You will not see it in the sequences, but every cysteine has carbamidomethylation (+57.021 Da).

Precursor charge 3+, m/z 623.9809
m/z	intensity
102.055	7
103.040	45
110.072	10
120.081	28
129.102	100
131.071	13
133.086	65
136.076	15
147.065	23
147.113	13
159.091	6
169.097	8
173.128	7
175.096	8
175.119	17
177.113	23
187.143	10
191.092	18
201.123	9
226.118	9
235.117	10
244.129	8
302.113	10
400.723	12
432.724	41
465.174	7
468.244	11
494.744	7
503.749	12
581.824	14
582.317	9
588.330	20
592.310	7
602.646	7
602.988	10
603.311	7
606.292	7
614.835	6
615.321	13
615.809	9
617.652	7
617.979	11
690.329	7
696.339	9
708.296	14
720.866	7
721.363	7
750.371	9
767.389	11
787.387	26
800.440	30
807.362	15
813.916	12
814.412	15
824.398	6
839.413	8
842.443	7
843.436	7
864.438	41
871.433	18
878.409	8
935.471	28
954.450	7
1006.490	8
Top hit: KDWYDVKAPAM(ox)FNIR - high
Modified residues: oxidation on M11 | Calculated mass: 1868.9243 Da | Precursor mass error: -1.9 ppm | Matched intensity: 45% | Bond coverage: 10 of 14 | Organism: Homo sapiens | Precursor neutral mass: 1868.921 Da | Stretches of unproven order: Y4-D5, M11-I14
Fragment annotation: 120.081: imm(F); 136.076: imm(Y); 159.091: imm(W); 175.119: y1; 226.118: b2-H2O; 244.129: b2; 400.723: y7-CH4SO++; 432.724: y7++; 465.174: internal DWY; 468.244: b7++; 494.744: b8-H2O++; 503.749: b8++; 581.824: y10++; 602.646: prec-CH4SO+++; 617.979: prec-H2O+++; 690.329: internal PAM(ox)FNI; 696.339: y5; 708.296: b5; 720.866: y12++; 721.363: y12++ M+1; 750.371: y6-NH3; 767.389: y6; 800.440: y7-CH4SO; 807.362: b6; 813.916: y13++; 814.412: y13++ M+1; 839.413: b14-H2O++; 864.438: y7; 871.433: y14++; 935.471: b7; 1006.490: b8

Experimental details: The sample comes from Homo sapiens. Sample details: material: cultured breast cancer cells. Protein cleavage by trypsin. Fragmentation was carried out by HCD.